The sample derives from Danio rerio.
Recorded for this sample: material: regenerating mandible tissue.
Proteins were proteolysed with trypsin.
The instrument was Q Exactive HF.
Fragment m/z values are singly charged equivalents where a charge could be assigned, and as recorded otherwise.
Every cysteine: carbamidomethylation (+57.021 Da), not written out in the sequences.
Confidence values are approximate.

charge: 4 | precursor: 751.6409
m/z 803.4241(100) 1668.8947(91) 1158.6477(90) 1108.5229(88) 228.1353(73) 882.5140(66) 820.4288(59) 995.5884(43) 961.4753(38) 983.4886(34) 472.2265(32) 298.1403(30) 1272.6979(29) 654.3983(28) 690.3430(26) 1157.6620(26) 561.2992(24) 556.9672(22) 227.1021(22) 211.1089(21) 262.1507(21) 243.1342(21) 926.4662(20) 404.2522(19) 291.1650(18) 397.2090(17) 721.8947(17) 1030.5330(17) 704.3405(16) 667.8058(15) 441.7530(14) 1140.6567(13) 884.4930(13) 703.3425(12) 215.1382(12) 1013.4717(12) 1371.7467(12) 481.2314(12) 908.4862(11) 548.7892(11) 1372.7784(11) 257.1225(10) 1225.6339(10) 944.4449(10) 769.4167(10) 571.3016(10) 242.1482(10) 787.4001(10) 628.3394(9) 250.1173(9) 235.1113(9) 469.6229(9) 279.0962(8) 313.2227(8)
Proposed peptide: INPPPHLTCASFPEAVNYILDHLLGSK
Match confidence: very high
Modified residues: only the fixed ones; Elemental formula: C137H211N35O39S; Explained intensity: 50%; Protein: Haloacid dehalogenase-like hydrolase domain-containing protein 2 (hdhd2, Q5BJJ5); Position in protein: 236-262; Organism: Danio rerio; Observed mass: 3002.534 Da; Order not shown by the fragments: I1-N2, P3-C9, A10-S11, P13-E14, H22-L23, G25-K27
Peak annotations:
291.17,y3
404.25,y4
654.40,y6
769.42,y7
882.51,y8
441.75,y8++
995.59,y9
1158.65,y10
1272.70,y11
1371.75,y12
721.89,y13++
1668.89,y15
556.97,y15+++
908.49,y16++
228.14,b2
1030.53,b9
1140.66,y10-H2O
628.34,y11-NH3++
211.11,b2-NH3
1013.47,b9-NH3
215.14,internal LT
227.10,internal PE
298.14,internal PEA
397.21,internal PEAV